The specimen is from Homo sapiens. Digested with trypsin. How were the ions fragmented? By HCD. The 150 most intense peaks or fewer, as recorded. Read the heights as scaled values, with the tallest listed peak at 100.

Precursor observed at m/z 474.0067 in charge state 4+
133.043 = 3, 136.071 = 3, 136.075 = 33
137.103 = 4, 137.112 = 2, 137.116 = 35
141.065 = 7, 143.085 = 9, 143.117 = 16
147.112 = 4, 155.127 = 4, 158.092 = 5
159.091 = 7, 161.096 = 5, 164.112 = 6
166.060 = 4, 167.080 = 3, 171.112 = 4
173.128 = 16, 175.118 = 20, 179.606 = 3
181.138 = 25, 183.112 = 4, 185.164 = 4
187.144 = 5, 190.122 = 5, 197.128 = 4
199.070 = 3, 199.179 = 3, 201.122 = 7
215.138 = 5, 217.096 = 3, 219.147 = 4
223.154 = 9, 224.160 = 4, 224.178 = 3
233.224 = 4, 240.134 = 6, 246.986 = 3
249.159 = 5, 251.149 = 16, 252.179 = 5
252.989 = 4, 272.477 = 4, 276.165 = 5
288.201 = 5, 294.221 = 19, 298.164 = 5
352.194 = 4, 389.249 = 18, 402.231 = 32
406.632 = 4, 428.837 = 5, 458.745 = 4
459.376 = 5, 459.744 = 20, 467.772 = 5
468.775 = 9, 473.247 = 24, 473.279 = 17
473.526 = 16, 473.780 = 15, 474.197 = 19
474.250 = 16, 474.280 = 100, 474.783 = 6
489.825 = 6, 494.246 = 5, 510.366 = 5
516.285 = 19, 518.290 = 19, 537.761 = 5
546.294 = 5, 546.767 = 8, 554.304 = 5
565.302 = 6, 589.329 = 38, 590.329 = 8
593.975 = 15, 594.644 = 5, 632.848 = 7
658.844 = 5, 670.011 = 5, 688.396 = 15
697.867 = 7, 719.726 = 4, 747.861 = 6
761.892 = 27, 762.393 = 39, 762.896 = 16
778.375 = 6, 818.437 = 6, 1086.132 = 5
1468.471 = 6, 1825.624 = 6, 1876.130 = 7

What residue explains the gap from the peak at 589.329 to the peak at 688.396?
The gap comes to 99.067. The residue that fits is valine (V), residue mass 99.068.

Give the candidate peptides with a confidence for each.
LSGIEERYKEVAELTR
ID confidence: firm, 99%
Other contenders: none found

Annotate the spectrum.
y1 = 175.118; y2 = 276.165; y3 = 389.249; y4 = 518.290; y5 = 589.329; y6 = 688.396; y10++ = 632.848; y12++ = 761.892; y13++ = 818.437; y15+++ = 593.975; b2 = 201.122; y1-NH3 = 158.092; b2-H2O = 183.112; b3-H2O = 240.134; a2 = 173.128; Imm-Y = 136.075; y5 iso1 = 590.329; y12++ iso1 = 762.393; y12++ iso2 = 762.896

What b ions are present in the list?
b2.

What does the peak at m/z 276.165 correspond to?
Peak m/z 276.165 -> y2: the last 2 residues (TR), charge 1+.

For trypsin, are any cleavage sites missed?
The enzyme failed to cut after R7 and K9, giving a count of 2.